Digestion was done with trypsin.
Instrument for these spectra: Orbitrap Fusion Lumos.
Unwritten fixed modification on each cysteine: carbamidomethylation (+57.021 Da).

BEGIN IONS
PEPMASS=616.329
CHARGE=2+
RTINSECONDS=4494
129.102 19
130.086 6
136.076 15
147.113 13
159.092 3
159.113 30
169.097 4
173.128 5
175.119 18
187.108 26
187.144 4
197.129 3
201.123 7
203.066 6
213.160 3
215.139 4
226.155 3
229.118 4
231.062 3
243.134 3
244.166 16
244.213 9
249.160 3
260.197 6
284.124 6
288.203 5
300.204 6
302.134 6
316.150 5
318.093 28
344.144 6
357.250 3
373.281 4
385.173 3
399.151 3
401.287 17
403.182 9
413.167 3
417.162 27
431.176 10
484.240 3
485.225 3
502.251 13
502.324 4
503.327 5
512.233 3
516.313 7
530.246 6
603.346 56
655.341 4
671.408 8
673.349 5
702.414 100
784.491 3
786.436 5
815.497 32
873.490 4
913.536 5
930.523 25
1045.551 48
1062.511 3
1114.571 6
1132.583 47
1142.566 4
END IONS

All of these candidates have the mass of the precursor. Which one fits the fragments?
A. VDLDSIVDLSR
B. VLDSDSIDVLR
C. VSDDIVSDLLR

Answer: C, VSDDIVSDLLR.

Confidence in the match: 0.99
Matched peaks: 175.119 y1 +R; 288.203 y2 +L; 401.287 y3 +L; 516.313 y4 +D; 603.346 y5 +S; 702.414 y6 +V; 815.497 y7 +I; 930.523 y8 +D; 1045.551 y9 +D; 1132.583 y10 +S; 187.108 b2 +VS; 302.134 b3 +D; 417.162 b4 +D; 530.246 b5 +I; 1114.571 y10-18; 169.097 b2-18; 284.124 b3-18; 399.151 b4-18; 512.233 b5-18; 159.113 a2; 502.251 a5; 201.123 int. DI-28; 203.066 int. SD; 213.160 int. IV; 229.118 int. DI; 231.062 int. DD; 316.150 int. SDL; 318.093 int. SDD; 344.144 int. DDI; 431.176 int. SDDI
Apparently also in the isolation window: KNETVTLM(ox)EIVNTLPK [z=3] - 147.113 y1; 244.166 y2; 357.250 y3; 671.408 y6; 673.349 b6; 784.491 y7; 786.436 b7; 913.536 y8; 1062.511 b9